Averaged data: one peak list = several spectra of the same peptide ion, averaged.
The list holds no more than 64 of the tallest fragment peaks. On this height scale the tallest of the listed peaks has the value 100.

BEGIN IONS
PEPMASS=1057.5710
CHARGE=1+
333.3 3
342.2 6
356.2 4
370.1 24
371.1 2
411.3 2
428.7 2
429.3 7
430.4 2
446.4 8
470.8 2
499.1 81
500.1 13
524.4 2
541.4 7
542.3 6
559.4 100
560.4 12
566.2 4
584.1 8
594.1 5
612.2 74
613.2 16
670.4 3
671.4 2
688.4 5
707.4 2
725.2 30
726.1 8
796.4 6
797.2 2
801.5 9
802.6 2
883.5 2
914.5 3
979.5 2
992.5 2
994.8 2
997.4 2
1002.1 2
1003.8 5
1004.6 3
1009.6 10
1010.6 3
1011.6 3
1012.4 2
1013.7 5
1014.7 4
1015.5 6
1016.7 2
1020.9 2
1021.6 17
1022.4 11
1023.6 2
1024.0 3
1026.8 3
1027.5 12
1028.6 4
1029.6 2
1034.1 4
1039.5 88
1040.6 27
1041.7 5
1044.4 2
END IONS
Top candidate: C[+39.9949]LIEILASR (very strong, 99%)
Theoretical neutral mass: 1056.5638 Da
Intensity explained: 66%
What each peak is: 370.1 b3; 371.1 b3 isotope; 499.1 b4; 500.1 b4 isotope; 559.4 y5; 560.4 y5 isotope; 612.2 b5; 613.2 b5 isotope; 725.2 b6; 726.1 b6 isotope; 801.5 y7; 802.6 y7 isotope; 1039.5 precursor-H2O

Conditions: The sample originates from Rattus norvegicus. Fragmentation was done with CID. The fragment scans are low resolution (about ±0.5 m/z).